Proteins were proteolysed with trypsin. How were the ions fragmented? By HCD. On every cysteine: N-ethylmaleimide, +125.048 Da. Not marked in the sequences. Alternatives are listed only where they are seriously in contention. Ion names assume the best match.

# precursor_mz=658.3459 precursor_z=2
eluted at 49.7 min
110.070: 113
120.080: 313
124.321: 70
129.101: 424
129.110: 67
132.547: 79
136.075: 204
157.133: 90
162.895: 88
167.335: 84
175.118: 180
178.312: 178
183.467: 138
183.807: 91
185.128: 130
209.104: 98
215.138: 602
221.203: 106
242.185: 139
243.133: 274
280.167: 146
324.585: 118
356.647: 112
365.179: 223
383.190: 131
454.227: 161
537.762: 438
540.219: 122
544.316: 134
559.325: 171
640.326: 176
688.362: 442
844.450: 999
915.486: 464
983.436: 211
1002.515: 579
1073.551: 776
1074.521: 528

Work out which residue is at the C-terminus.
R, arginine.

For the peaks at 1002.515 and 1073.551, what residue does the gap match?
Gap: 71.036 | Match: alanine (A) | Residue mass: 71.037

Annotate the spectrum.
ion	m/z
y1	175.118
y5	559.325
y6	688.362
y8	844.450
y9	915.486
y10	1002.515
y11	1073.551
b2	243.133
b4-H2O	383.190
b5-H2O	454.227
a2	215.138
internal-IA-CO	157.133
internal-IA	185.128

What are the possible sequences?
EIASAGVELAEAR - 0.99

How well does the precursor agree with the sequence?
Using the theoretical m/z of 658.3462, one obtains an error of -0.5 ppm.

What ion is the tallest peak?
m/z 844.450 is assigned as y8, that is, the last 8 residues (GVELAEAR), charge 1+.

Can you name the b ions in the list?
b2.